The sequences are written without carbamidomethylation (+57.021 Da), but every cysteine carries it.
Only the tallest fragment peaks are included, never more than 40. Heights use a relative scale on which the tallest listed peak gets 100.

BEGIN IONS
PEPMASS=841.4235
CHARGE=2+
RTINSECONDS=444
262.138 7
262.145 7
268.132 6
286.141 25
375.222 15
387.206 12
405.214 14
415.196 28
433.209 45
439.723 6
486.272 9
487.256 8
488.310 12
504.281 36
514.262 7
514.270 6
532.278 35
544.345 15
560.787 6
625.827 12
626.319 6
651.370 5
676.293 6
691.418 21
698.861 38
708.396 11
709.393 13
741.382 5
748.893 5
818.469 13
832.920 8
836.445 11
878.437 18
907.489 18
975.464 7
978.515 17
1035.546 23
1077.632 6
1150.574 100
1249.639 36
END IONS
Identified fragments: 262.138: y2 +DK | 375.222: y3 +I | 488.310: y4 +L | 651.370: y5 +Y | 708.396: y6 +G | 836.445: y7 +Q | 907.489: y8 +A | 978.515: y9 +A | 1035.546: y10 +G | 1150.574: y11 +N[+0.9840] | 1249.639: y12 +V | 698.861: y13²⁺ +F | 286.141: b3 +EGV | 433.209: b4 +F | 532.278: b5 +V | 268.132: b3-H2O | 415.196: b4-H2O | 514.262: b5-H2O | 405.214: a4 | 504.281: a5 | 832.920: precursor-NH3²⁺
Best candidate: EGVFVN[+0.9840]GAAQGYLIDK 99%
Elemental formula: C76H116N18O25
Theoretical neutral mass: 1680.8359 Da

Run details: The enzyme used for digestion was trypsin. The data come from Bruker Daltonics timsTOF series.